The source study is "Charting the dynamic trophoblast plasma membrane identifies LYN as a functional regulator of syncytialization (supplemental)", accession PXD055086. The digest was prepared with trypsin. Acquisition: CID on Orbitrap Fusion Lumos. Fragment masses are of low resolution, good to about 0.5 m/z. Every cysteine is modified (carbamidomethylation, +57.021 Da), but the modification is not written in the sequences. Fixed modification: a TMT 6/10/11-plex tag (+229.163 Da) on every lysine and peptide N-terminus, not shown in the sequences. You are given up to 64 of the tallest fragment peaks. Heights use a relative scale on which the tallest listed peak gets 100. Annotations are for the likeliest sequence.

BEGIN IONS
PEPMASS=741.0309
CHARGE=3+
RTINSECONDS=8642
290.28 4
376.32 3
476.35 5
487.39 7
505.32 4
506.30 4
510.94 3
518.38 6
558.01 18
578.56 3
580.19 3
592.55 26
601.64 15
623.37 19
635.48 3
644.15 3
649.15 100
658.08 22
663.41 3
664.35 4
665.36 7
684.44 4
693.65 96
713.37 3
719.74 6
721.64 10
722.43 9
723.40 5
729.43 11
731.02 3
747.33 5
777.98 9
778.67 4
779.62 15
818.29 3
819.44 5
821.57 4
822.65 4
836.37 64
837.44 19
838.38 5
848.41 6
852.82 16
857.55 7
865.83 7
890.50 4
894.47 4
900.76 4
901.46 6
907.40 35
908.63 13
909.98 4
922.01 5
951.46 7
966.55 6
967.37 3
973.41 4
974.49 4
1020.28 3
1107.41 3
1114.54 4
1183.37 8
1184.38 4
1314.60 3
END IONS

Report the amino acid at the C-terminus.
It is arginine (R).

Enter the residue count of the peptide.
A total of 18 residues.

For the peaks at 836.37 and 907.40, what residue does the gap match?
The spacing comes out at 71.03. That corresponds to alanine (A), residue mass 71.04.

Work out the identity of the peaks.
{"290.28": "y2+", "487.39": "b3+", "510.94": "y9++", "518.38": "y4+", "558.01": "b8++", "592.55": "b9-H2O++", "601.64": "b9++", "649.15": "b10-H2O++", "658.08": "b10++", "664.35": "y12++", "665.36": "y5+", "693.65": "b11++", "729.43": "b5-H2O+ or y13-NH3++", "836.37": "y7+", "837.44": "y7+ iso1", "852.82": "b14++", "894.47": "b6+", "907.40": "y8+", "909.98": "b15++", "951.46": "b7+", "966.55": "b16++", "1114.54": "b8+"}

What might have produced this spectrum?
GISPYFGYSIAGNM[Oxidation]DLDR
Estimated confidence: 99%

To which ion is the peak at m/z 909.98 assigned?
The m/z 909.98 peak is b15++, meaning the first 15 residues (GISPYFGYSIAGNMD), charge 2+.

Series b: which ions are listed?
b3, b6, b7, b8, b9, b10, b11, b14, b15 and b16.

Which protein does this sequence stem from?
Integrin alpha-6 (ITGA6, P23229), residues 466 to 483.

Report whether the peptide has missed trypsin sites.
Zero missed sites.